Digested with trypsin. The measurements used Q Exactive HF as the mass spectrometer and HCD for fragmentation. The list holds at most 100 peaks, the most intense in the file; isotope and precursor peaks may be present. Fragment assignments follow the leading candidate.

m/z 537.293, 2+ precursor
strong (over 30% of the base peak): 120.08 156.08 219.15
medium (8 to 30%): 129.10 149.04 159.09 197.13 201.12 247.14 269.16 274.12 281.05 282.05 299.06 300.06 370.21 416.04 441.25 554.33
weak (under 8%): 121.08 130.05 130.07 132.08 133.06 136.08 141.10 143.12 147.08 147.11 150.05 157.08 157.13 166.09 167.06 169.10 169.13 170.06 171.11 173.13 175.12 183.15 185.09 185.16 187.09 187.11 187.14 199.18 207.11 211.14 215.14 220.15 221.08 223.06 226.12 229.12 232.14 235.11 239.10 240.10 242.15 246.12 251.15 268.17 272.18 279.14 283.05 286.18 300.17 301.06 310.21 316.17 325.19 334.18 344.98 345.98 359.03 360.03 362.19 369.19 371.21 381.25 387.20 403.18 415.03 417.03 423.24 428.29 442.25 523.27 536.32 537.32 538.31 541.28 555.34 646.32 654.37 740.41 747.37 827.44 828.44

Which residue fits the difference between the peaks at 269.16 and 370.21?
gap=101.05; residue=threonine (T); residue mass=101.05

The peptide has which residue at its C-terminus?
Histidine, H.

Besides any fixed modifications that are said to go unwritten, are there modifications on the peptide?
Negative.

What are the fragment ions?
- imm F, 120.08
- imm F isotope, 121.08
- y1, 156.08
- y1 isotope, 157.08
- imm W, 159.09
- int. TL-CO, 187.14
- int. TL-H2O, 197.13
- int. FS-CO, 207.11
- int. TL, 215.14
- a2, 219.15
- a2 isotope, 220.15
- int. FS, 235.11
- int. SW-CO, 246.12
- b2, 247.14
- y2-H2O, 251.15
- int. LAT-H2O, 268.17
- y2, 269.16
- int. WL-CO, 272.18
- int. SW, 274.12
- int. LAT, 286.18
- int. WL, 300.17
- b3-H2O, 316.17
- b3, 334.18
- int. SWL-H2O, 369.19
- y3, 370.21
- y3 isotope, 371.21
- int. SWL, 387.20
- y4-H2O, 423.24
- y4, 441.25
- y4 isotope, 442.25
- y5, 554.33
- y5 isotope, 555.34
- y6, 740.41
- y7, 827.44
- y7 isotope, 828.44

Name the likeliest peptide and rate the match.
VFSWLATLH
How sure: firm

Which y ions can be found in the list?
y1, y2, y3, y4, y5, y6 and y7.